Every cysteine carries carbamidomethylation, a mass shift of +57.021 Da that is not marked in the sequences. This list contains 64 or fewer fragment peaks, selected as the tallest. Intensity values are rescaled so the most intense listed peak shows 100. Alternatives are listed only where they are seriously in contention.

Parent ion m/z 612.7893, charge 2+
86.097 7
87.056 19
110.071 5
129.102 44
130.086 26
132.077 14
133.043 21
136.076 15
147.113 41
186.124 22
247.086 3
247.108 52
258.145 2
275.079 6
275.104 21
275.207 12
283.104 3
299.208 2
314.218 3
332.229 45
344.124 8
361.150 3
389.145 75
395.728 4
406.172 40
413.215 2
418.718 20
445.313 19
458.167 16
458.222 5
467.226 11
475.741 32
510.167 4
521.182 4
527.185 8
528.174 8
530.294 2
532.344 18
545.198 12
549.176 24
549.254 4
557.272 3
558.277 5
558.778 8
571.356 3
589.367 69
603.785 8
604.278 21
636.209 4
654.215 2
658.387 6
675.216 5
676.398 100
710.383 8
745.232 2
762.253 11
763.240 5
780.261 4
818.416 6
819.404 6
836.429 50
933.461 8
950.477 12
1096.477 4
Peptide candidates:
  (pyro)-QYNCSGSLGKK: high, 99%
Theoretical neutral mass: 1223.5605 Da
Intensity explained: 83%
Bond coverage: 10 of 10
From protein: BEN domain-containing protein 3 (BEND3, Q5T5X7)
Position in protein: 594-604
Residues the ladder does not order: none
Identified fragments: 676.398 is y7+ | 389.145 is b3+ | 589.367 is y6+ | 247.108 is a2+ | 836.429 is y8+ | 332.229 is y3+ | 129.102 is y1-H2O+ | 147.113 is y1+ | 475.741 is y9++ | 130.086 is y1-NH3+ | 549.176 is b4+ | 186.124 is internal GK | 275.104 is b2+ | 604.278 is parent-NH3++ | 133.043 is immonium C(cam) | 418.718 is y8++ | 445.313 is y4+ | 87.056 is immonium N | 532.344 is y5+ | 136.076 is immonium Y | 275.207 is y2+ | 950.477 is y9+ | 762.253 is b7-H2O+ | 467.226 is y9-NH3++ | 603.785 is parent-H2O++ | 86.097 is immonium L/I | 275.079 is internal NC | 818.416 is y8-H2O+ | 658.387 is y7-H2O+ | 819.404 is y8-NH3+ | 763.240 is b7-NH3+ | 675.216 is b6-H2O+ | 521.182 is a4+ | 636.209 is b5+ | 780.261 is b7+ | 247.086 is internal NC-CO | 314.218 is y3-H2O+ | 557.272 is y10++ | 571.356 is y6-H2O+ | 361.150 is a3+ | 299.208 is internal LGK | 258.145 is internal GSL

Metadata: The sample was sourced from Homo sapiens. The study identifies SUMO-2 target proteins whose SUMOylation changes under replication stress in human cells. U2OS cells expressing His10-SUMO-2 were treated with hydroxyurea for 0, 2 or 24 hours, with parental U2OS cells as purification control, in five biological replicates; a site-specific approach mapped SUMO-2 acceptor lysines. Conditions of this sample: strain: U2OS; treatment: hydroxyurea; time: 2 h; extract: His10-SUMO-2 conjugate purification (denaturing). Proteins were proteolysed with trypsin. Note that fragmentation was by HCD.